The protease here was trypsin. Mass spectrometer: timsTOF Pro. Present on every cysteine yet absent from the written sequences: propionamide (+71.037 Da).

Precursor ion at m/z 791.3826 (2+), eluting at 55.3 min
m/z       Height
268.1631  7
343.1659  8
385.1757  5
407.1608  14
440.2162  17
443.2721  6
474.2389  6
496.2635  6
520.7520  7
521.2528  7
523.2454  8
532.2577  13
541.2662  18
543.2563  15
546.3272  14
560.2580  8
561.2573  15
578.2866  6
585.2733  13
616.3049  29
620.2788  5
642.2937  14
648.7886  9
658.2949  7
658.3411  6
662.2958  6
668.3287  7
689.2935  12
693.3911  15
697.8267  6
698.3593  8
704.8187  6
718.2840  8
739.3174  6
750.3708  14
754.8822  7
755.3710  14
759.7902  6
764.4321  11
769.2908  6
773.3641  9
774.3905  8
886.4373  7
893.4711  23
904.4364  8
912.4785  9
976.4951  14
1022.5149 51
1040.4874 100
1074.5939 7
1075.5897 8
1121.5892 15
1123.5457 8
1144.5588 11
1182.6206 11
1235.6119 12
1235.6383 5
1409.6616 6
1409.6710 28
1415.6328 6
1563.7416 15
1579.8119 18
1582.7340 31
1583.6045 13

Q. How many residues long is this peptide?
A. Peptide length = 14 residues.

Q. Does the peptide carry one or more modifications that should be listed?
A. None to report.

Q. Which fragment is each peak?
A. {"y5": 546.3272, "y6": 693.3911, "y7": 764.4321, "y8": 893.4711, "y9": 1022.5149, "y10": 1121.5892, "y11": 1235.6383, "y12": 1409.6710, "b5": 560.2580, "b6": 689.2935, "a5": 532.2577}

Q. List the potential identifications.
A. TACNVEEAFINTAK
Posterior probability: 0.99
Lower-ranked matches: none found

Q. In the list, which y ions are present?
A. y5, y6, y7, y8, y9, y10, y11 and y12.

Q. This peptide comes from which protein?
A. Ras-related protein Rab-2B (RAB2B, Q8WUD1), residues 152 to 165.

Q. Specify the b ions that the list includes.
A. b5 and b6.

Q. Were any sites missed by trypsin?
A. The peptide contains none.